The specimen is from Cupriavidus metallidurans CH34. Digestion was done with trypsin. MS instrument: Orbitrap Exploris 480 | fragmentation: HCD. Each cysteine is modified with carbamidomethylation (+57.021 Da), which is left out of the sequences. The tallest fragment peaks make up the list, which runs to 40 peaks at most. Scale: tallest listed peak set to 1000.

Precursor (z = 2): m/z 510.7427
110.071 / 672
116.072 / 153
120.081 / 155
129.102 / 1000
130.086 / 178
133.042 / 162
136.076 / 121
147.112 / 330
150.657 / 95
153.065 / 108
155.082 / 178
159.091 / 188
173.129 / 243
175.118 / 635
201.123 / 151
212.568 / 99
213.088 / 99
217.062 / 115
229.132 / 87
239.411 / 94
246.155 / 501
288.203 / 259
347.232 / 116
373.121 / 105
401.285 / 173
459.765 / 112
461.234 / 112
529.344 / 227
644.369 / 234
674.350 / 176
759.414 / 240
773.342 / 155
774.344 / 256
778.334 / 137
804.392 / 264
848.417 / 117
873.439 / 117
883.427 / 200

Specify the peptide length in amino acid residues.
A total of 8 residues.

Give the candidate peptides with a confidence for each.
M(ox)NDDQLLR (secure, 99%)

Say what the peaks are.
175.118  y1+ +R
288.203  y2+ +L
401.285  y3+ +L
529.344  y4+ +Q
644.369  y5+ +D
873.439  y7+ +ND

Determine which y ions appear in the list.
y1, y2, y3, y4, y5 and y7.